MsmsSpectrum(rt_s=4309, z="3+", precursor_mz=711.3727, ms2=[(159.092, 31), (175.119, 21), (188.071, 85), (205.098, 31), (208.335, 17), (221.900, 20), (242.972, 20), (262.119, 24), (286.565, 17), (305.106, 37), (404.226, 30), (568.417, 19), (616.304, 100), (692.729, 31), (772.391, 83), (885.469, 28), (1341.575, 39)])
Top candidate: AAGASFGTIASELALGVPDSAAR - 0.60 or something else - 0.40
Precursor neutral mass: 2131.096 Da
Identified fragments:
175.119,y1
205.098,int. FG
404.226,y4
616.304,y6
772.391,y8
885.469,y9

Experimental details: Taxonomy: Sordaria macrospora. Experimental condition: genotype: wild type; medium: SWG medium. The digesting enzyme was trypsin. For these measurements the instrument was Q Exactive HF and fragmentation was done by HCD.